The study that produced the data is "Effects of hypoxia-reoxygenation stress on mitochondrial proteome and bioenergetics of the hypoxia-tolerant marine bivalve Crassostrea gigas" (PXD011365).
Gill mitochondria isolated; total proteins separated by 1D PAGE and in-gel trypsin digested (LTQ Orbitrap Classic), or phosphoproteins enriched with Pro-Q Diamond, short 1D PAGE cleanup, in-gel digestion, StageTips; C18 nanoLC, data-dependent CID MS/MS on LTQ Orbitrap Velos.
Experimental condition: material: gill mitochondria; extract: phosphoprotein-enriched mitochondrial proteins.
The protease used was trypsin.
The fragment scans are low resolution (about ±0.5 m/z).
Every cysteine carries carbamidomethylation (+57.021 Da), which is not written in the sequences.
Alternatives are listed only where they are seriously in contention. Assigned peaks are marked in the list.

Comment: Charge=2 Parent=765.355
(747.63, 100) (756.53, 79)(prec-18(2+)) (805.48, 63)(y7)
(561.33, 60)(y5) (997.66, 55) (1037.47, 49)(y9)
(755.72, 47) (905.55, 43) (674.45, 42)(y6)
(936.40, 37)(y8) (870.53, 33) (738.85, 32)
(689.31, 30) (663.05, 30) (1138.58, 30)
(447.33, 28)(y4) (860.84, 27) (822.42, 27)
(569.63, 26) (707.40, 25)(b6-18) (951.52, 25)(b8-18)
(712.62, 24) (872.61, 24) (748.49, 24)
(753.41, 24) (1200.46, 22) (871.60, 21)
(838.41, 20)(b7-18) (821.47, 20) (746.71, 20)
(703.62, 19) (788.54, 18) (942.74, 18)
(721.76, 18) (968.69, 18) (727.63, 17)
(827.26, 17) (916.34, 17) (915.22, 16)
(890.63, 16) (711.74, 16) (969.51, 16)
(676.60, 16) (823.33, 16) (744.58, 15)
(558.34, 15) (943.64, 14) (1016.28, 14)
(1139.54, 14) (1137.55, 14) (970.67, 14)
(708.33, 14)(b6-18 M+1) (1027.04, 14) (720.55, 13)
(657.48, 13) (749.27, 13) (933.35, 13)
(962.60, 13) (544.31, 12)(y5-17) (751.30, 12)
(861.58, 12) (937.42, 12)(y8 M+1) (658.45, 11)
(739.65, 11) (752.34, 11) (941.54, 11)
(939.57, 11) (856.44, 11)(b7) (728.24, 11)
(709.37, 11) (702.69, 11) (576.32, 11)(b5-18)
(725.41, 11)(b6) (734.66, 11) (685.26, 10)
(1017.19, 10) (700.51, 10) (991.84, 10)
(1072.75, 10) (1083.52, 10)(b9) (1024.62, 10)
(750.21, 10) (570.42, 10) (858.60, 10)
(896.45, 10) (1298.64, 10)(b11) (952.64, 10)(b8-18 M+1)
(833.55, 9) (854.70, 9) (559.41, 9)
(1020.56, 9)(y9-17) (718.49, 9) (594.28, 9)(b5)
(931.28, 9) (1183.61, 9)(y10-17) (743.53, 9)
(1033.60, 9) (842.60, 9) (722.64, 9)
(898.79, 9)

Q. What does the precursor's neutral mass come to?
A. It is 1528.695 Da, since (m/z − 1.00728) × 2 gives that value.

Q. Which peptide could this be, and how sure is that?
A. ESIYTMMLNSQGR
Conf.: high, 99%

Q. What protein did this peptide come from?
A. CAF17 C-terminal domain-containing protein (A0A8W8ILY7), residues 88 to 100.

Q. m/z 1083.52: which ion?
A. The ion b9 gives the peak at m/z 1083.52; it corresponds to the first 9 residues (ESIYTMMLN), charge 1+.

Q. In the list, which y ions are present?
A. y4, y5, y6, y7, y8 and y9.

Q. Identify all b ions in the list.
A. b5, b6, b7, b9 and b11.